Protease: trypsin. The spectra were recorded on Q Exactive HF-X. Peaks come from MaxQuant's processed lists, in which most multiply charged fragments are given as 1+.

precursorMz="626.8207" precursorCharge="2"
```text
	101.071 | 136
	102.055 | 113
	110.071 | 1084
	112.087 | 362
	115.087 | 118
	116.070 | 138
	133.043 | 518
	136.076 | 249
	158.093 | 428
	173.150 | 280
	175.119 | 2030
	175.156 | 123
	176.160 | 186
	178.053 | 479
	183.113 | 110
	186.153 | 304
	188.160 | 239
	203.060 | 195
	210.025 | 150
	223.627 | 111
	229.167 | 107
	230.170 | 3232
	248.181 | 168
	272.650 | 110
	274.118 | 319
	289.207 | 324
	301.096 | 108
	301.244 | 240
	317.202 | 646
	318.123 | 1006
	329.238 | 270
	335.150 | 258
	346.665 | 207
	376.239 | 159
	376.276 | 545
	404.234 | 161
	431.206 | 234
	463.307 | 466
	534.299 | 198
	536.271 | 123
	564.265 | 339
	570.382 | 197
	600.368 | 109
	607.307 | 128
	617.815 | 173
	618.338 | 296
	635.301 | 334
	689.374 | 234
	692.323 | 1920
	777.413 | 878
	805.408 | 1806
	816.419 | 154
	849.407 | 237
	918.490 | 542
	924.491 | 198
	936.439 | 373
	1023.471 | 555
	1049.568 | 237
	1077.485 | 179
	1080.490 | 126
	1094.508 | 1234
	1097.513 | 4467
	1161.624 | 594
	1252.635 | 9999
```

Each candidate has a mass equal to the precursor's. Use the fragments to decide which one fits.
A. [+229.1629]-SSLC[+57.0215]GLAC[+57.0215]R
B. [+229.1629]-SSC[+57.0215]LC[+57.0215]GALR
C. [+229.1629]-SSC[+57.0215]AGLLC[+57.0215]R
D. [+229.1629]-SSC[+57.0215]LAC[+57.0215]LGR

C, peptide [+229.1629]-SSC[+57.0215]AGLLC[+57.0215]R. b and y ions with a match: 7 for A, 7 for B, 13 for C and 7 for D.

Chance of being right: 99%
Annotation:
112.087 → immonium R-NH3
133.043 → immonium C(cam)
158.093 → y1-NH3
175.119 → y1
230.170 → whole tag
272.650 → y4-NH3++
289.207 → a1
317.202 → b1
318.123 → y2-NH3
335.150 → y2
376.239 → a2
404.234 → b2
431.206 → y3-NH3
536.271 → a3
564.265 → b3
607.307 → a4
617.815 → p-H2O++
618.338 → y5
635.301 → b4
689.374 → y6
692.323 → b5
777.413 → a6
805.408 → b6
849.407 → y7
918.490 → b7
936.439 → y8
1252.635 → p